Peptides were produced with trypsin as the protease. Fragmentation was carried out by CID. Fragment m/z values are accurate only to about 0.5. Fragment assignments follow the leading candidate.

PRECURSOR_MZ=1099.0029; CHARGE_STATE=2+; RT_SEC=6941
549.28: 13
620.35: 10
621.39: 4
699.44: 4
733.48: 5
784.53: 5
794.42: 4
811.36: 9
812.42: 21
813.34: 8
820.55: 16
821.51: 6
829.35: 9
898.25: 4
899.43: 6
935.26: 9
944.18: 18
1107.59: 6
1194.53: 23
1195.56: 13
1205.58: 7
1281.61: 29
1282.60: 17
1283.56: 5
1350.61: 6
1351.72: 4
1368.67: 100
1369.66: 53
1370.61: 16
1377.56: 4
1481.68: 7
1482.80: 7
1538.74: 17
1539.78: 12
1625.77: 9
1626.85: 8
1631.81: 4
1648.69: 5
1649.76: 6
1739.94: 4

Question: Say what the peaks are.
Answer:
mz,ion
549.28,y5
620.35,y6 +A
733.48,y7 +L
820.55,y8 +S
1107.59,y11 +DGD
1194.53,y12 +S
1281.61,y13 +S
1368.67,y14 +S
1481.68,y15 +I
1538.74,y16 +G
1625.77,y17 +S
1739.94,y18 +N
944.18,y19 2+ +F
829.35,b7
1205.58,b11
1377.56,b13 +GD
1648.69,b16 +SLA
1350.61,y14-H2O
699.44,b6-NH3
811.36,b7-H2O
812.42,b7-NH3
899.43,b8-NH3
1631.81,b16-NH3
621.39,y6 iso1
813.34,b7-NH3 iso1
821.51,y8 iso1
1195.56,y12 iso1
1282.60,y13 iso1
1351.72,y14-H2O iso1
1369.66,y14 iso1
1482.80,y15 iso1
1539.78,y16 iso1
1626.85,y17 iso1
1649.76,b16 iso1

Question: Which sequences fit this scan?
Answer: YFFNSGISSSDGDSLASESVK
Reliability: near certain, 99%